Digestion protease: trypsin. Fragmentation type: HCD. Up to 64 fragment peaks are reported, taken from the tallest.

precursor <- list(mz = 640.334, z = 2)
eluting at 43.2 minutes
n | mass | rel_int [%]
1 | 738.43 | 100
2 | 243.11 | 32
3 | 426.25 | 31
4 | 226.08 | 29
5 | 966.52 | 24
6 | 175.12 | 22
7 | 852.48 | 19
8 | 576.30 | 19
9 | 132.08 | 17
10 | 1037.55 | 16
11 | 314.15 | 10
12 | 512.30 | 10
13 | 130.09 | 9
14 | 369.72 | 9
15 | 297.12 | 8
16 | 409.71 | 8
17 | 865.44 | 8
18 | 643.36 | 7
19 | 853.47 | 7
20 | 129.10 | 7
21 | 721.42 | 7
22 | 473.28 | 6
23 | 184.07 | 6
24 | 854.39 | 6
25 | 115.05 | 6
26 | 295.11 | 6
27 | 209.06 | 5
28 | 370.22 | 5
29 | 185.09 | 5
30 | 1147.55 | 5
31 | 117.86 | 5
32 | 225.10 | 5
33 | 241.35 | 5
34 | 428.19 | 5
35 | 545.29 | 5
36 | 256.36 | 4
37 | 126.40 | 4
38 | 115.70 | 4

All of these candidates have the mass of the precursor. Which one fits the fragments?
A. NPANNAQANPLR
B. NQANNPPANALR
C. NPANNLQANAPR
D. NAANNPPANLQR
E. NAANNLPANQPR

NQANNPPANALR, candidate B.

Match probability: 0.99
Assigned peaks:
175.12 → y1
473.28 → y4
738.43 → y7
369.72 → y7 2+
852.48 → y8
966.52 → y9
1037.55 → y10
243.11 → b2
314.15 → b3
428.19 → b4
225.10 → b2-H2O
226.08 → b2-NH3
297.12 → b3-NH3